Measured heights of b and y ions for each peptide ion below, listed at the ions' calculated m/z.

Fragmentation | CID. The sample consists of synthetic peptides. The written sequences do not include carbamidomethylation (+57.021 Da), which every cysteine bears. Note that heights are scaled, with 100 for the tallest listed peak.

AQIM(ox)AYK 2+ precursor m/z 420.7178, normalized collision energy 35
147.113/4 (y1+)
200.103/38 (b2+)
310.176/5 (y2+)
313.187/11 (b3+)
321.170/1 (y5++)
381.213/8 (y3+)
385.199/11 (y6++)
460.222/4 (b4+)
528.249/23 (y4+)
531.260/5 (b5+)
641.333/100 (y5+)
694.323/10 (b6+)

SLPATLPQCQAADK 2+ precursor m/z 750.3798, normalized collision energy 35
369.213/1 (b4+)
470.261/2 (b5+)
566.277/2 (y10++)
583.345/9 (b6+)
650.322/100 (y12++)
692.303/2 (y6+)
706.864/2 (y13++)
917.415/41 (y8+)
1030.499/8 (y9+)
1131.546/4 (y10+)
1202.583/1 (y11+)
1238.620/1 (b12+)
1299.636/1 (y12+)

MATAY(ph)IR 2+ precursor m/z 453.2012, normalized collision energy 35
175.119/19 (y1+)
203.085/26 (b2+)
288.203/5 (y2+)
304.133/11 (b3+)
352.162/27 (y5++)
375.170/4 (b4+)
387.681/3 (y6++)
531.233/19 (y3+)
602.270/24 (y4+)
618.199/3 (b5+)
703.317/100 (y5+)
731.283/2 (b6+)
774.355/15 (y6+)

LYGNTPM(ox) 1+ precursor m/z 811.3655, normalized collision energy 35
263.106/100 (y2+)
334.176/2 (b3+)
364.154/22 (y3+)
448.219/5 (b4+)
478.197/3 (y4+)
535.218/17 (y5+)
549.267/64 (b5+)
646.320/4 (b6+)
698.281/6 (y6+)

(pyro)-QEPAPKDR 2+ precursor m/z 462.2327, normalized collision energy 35
175.119/29 (y1+)
241.082/2 (b2+)
258.150/11 (y4++)
290.146/7 (y2+)
293.669/2 (y5++)
338.135/45 (b3+)
342.195/98 (y6++)
409.172/9 (b4+)
418.241/6 (y3+)
515.294/100 (y4+)
586.331/9 (y5+)
683.383/9 (y6+)
749.346/43 (b7+)